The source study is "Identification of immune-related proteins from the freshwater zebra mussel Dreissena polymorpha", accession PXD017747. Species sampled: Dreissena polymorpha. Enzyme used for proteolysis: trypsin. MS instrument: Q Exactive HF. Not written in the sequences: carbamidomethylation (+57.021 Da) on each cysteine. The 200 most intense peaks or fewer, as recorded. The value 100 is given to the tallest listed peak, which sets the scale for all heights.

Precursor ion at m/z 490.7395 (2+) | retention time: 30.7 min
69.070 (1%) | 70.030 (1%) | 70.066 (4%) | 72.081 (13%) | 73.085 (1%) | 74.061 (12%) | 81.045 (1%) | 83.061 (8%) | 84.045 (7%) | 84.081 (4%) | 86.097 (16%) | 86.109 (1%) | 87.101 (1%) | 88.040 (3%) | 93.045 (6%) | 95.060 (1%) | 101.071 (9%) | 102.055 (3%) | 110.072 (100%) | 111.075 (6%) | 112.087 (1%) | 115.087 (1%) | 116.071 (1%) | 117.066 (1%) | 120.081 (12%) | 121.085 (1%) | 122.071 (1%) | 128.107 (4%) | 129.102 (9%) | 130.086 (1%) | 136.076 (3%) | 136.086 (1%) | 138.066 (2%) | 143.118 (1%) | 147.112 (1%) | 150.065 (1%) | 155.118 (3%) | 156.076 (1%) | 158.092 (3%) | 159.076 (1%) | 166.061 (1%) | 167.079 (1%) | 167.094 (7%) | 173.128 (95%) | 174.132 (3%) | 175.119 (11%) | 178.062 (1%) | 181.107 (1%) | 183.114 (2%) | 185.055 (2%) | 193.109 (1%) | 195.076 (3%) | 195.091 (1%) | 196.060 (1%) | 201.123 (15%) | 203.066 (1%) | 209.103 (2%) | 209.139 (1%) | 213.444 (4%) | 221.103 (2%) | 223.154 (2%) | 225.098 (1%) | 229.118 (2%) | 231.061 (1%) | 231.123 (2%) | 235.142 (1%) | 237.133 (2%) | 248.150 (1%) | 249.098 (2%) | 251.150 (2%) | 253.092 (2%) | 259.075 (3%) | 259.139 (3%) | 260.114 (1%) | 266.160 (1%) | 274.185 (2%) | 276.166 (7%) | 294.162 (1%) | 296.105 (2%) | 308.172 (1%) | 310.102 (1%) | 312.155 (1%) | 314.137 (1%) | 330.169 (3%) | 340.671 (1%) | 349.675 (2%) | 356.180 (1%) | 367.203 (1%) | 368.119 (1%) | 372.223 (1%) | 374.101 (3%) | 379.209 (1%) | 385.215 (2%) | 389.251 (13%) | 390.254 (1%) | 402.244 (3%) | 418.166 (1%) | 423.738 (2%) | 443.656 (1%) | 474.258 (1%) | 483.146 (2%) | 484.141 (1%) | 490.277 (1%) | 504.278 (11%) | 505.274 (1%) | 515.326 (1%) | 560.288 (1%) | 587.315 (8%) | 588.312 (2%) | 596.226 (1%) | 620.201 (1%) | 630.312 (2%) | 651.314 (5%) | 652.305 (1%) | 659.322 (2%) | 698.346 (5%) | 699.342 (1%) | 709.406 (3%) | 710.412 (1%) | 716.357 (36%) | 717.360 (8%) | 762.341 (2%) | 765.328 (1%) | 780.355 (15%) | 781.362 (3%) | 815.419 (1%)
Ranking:
- TVEM[Oxidation]DLTR	80%
- TVEM[Oxidation]DITR	20%
The I/L forms fit the peaks equally well.
Neutral mass: 979.464 Da
Annotated peaks (first sequence): imm V = 72.081 | imm V+i = 73.085 | a_1 = 74.061 | imm E-H2O = 84.045 | imm L/I = 86.097 | imm L/I+i = 87.101 | imm D = 88.040 | imm E = 102.055 | imm R-NH3 = 112.087 | y_1-NH3 = 158.092 | a_2 = 173.128 | a_2+i = 174.132 | y_1 = 175.119 | b_2-H2O = 183.114 | b_2 = 201.123 | VE internal = 229.118 | y_2-NH3 = 259.139 | y_2 = 276.166 | b_3-H2O = 312.155 | b_3 = 330.169 | y_3-NH3 = 372.223 | y_3 = 389.251 | y_3+i = 390.254 | y_4 = 504.278 | y_5-CH4SO = 587.315 | y_5 = 651.314 | y_6-CH4SO = 716.357 | y_6-CH4SO+i = 717.360 | y_6-H2O = 762.341 | y_6 = 780.355 | y_6+i = 781.362